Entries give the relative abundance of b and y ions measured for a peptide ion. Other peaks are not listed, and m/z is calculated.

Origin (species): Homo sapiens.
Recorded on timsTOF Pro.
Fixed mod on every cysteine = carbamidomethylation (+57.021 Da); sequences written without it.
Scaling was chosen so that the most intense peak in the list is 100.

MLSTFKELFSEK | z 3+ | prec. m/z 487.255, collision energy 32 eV
276.155	86	y_2
363.187	55	y_3
440.742	100	y_7^2
510.256	24	y_4
564.800	50	y_9^2
623.340	31	y_5
752.383	73	y_6
880.477	29	y_7
1215.626	15	y_10

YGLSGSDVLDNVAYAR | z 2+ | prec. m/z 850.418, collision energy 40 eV
221.092	31	b_2
246.156	73	y_2
409.219	55	y_3
421.208	62	b_4
480.257	62	y_4
565.262	32	b_6
680.289	54	b_7
693.368	100	y_6
779.357	22	b_8
808.395	58	y_7
892.441	43	b_9
921.479	75	y_8
1020.547	35	y_9
1135.574	73	y_10
1222.606	21	y_11
1279.628	49	y_12
1366.660	92	y_13

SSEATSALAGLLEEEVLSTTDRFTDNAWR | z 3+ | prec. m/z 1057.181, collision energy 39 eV
375.151	51	b_4
432.235	48	y_3
476.199	28	b_5
546.278	7	y_4
563.231	100	b_6
634.268	51	b_7
747.352	35	b_8
818.389	75	b_9
841.418	7	y_14^2
875.411	38	b_10
905.940	52	y_15^2
988.495	49	b_11
1101.579	66	b_12
1148.066	46	y_19^2
1176.577	94	y_20^2
1212.095	64	y_21^2
1268.638	51	y_22^2
1347.672	54	y_24^2
1359.664	7	b_14

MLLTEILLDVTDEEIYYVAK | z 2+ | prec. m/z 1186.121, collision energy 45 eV
588.306	50	b_5
643.345	26	y_5
701.390	45	b_6
814.474	50	b_7
1014.514	20	y_8
1042.585	100	b_9
1230.589	50	y_10

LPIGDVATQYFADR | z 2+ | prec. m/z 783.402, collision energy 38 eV
508.251	69	y_4
595.345	83	b_6
666.382	79	b_7
799.373	27	y_6
900.421	73	y_7
971.458	46	y_8
1058.552	24	b_10
1070.526	64	y_9
1185.553	60	y_10
1242.575	100	y_11
1355.659	43	y_12

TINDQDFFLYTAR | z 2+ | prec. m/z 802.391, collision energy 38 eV
329.182	52	b_3
347.204	38	y_3
510.267	8	y_4
623.351	100	y_5
770.420	60	y_6
917.488	10	y_7
1032.515	57	y_8
1160.573	49	y_9
1257.579	19	b_10
1275.600	42	y_10
1389.643	10	y_11
1429.663	21	b_12

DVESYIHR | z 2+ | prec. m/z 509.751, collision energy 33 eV
312.178	49	y_2
344.145	19	b_3
425.262	75	y_3
588.325	51	y_4
675.357	100	y_5
804.400	31	y_6

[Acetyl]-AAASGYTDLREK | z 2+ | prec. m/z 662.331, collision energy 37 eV
256.129	49	b_3
432.257	96	y_3
545.341	89	y_4
660.367	75	y_5
761.415	85	y_6
924.479	68	y_7
981.500	65	y_8
1048.506	100	b_10
1068.532	53	y_9
1139.569	64	y_10
1210.606	29	y_11

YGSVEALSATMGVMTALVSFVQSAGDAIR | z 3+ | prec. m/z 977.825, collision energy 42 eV
407.193	87	b_4
531.289	99	y_5
602.326	74	y_6
689.358	55	y_7
720.356	100	b_7
878.425	69	b_9
882.969	80	y_17^2
911.480	93	y_18^2
916.485	56	y_9
977.000	93	y_19^2
1150.585	60	y_11
1266.604	39	b_13